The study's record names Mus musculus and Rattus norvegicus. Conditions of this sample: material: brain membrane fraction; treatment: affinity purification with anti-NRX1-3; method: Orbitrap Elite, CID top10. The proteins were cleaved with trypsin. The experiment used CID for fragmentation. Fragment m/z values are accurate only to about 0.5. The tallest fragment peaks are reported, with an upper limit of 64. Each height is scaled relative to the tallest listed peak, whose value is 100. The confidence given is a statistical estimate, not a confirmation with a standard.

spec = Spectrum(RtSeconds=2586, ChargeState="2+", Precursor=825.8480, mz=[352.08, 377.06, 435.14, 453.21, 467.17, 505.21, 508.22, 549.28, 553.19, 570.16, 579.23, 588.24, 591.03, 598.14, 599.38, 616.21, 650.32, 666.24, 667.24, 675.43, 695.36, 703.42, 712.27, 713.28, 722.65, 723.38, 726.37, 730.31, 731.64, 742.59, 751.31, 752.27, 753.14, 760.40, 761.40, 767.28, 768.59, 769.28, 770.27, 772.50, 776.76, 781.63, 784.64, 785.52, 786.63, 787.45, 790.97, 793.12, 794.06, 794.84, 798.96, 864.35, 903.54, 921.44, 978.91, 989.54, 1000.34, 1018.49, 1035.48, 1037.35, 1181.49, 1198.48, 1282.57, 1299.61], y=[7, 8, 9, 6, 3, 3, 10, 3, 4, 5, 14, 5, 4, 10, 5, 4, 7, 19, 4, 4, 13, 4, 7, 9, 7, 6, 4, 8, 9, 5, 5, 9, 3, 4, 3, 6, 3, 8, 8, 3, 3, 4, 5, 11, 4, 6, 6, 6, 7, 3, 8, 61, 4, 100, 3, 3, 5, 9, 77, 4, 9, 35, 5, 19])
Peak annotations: 377.06 y3 +S(fo)SR; 508.22 y4 +M; 579.23 y5 +A; 666.24 y6 +S; 767.28 y7 +T; 864.35 y8 +P; 921.44 y9 +G; 1035.48 y10 +N; 1198.48 y11 +Y; 1299.61 y12 +T; 650.32 y12++; 760.40 y14++ +GY; 352.08 b3 +MGY; 453.21 b4 +T; 616.21 b5 +Y; 730.31 b6 +N; 1018.49 y10-NH3; 1181.49 y11-NH3; 1282.57 y12-NH3; 435.14 b4-H2O; 598.14 b5-H2O; 712.27 b6-H2O; 713.28 b6-NH3; 769.28 b7-H2O; 588.24 a5; 667.24 y6 M+1
Candidates:
1. MGYTYNGPTSAMS(fo)SR (low)
2. MGYTYNGPTSAMSS(fo)R (very low)
Localization is not certain.
Source protein: Claudin-10 (Cldn10, Q9Z0S6)
Position in protein: 192-206
Protein's organism: Mus musculus